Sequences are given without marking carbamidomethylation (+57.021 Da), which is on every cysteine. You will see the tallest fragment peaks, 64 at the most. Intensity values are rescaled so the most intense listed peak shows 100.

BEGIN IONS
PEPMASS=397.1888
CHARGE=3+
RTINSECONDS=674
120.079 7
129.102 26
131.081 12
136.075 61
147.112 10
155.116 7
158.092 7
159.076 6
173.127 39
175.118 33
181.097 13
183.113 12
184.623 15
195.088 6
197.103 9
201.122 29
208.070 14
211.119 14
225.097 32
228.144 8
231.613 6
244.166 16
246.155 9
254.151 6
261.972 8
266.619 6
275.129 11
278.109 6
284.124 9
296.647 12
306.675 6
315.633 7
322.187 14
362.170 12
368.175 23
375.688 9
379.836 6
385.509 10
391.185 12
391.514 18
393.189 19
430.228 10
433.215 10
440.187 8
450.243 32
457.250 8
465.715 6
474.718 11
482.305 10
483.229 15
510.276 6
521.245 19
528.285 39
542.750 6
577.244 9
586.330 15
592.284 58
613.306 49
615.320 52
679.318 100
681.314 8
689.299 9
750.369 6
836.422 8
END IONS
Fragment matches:
175.118: y1
322.187: y2
450.243: y3
613.306: y4
750.369: y5
375.688: y5++
483.229: y7++
368.175: y8+++
225.097: b2
440.187: b4
577.244: b5
158.092: y1-NH3
433.215: y3-NH3
474.718: y7-NH3++
542.750: y8-H2O++
197.103: a2
391.185: precursor-H2O+++
391.514: precursor-NH3+++
120.079: imm. F
136.075: imm. Y
Interpretation: SHTNHYQFR 99%
Modifications: none
Elemental formula: C52H72N18O15
Error: +1.8 ppm
Share of listed intensity explained: 35%
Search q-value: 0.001
From protein: Hunchback-like protein (hbl-1, Q9XYD3)
Protein positions: 616-624
Species: Caenorhabditis elegans
Order not fixed by the main ion series: T3-N4

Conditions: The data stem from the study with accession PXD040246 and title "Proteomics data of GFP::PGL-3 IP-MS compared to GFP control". Organism: Caenorhabditis elegans. Protein cleavage by trypsin. Fragmentation: HCD; instrument: Orbitrap Exploris 480.